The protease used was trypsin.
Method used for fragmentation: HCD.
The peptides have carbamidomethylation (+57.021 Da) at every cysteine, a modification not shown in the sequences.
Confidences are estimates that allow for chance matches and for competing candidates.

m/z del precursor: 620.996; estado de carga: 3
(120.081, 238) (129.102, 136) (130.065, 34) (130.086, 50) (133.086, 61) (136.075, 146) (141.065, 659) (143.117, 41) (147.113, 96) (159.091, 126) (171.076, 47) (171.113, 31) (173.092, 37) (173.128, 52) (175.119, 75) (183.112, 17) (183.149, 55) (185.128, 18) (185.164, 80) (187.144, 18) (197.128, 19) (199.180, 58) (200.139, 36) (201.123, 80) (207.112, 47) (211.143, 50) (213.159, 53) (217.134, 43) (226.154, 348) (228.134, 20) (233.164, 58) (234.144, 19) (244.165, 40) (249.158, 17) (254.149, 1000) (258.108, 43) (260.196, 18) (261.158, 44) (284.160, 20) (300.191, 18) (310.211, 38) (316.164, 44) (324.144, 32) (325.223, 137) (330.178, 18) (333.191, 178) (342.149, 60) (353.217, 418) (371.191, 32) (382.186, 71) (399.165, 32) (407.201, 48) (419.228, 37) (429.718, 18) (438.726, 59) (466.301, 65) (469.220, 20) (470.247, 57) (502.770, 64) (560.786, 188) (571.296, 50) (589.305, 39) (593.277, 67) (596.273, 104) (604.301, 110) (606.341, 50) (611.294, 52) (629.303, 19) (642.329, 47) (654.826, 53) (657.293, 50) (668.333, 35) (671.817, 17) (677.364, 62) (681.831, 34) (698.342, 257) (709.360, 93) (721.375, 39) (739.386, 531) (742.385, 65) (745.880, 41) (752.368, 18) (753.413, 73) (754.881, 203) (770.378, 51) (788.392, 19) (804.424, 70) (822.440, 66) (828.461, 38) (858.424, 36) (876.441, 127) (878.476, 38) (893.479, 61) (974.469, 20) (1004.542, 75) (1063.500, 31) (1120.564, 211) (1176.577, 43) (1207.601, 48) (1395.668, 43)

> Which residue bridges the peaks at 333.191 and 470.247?
The separation is 137.056, consistent with histidine (H) at residue mass 137.059.

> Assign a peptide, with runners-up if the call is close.
(carb)-PLVLSTSPFHPATHWK
Probability: 99%

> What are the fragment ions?
m/z 147.113: y1
m/z 333.191: y2
m/z 470.247: y3
m/z 571.296: y4
m/z 642.329: y5
m/z 739.386: y6
m/z 876.441: y7
m/z 438.726: y7^2+
m/z 1120.564: y9
m/z 560.786: y9^2+
m/z 1207.601: y10
m/z 604.301: y10^2+
m/z 654.826: y11^2+
m/z 1395.668: y12
m/z 698.342: y12^2+
m/z 754.881: y13^2+
m/z 804.424: y14^2+
m/z 141.065: b1
m/z 254.149: b2
m/z 353.217: b3
m/z 466.301: b4
m/z 129.102: y1-18
m/z 130.086: y1-17
m/z 316.164: y2-17
m/z 721.375: y6-18
m/z 429.718: y7-18^2+
m/z 745.880: y13-18^2+
m/z 226.154: a2
m/z 325.223: a3
m/z 173.092: AT internal
m/z 173.128: LS-28 internal
m/z 183.112: LS-18 internal
m/z 185.164: LV-28 internal
m/z 201.123: LS internal
m/z 213.159: LV internal
m/z 300.191: VLS internal
m/z 324.144: HW internal
m/z 382.186: PFH internal
m/z 407.201: HPAT internal
m/z 469.220: SPFH internal
m/z 593.277: PATHW internal
m/z 120.081: immonium F
m/z 159.091: immonium W

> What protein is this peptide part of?
Protein arginine N-methyltransferase 6 (PRMT6, Q96LA8), residues 304 to 319.

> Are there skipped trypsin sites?
No.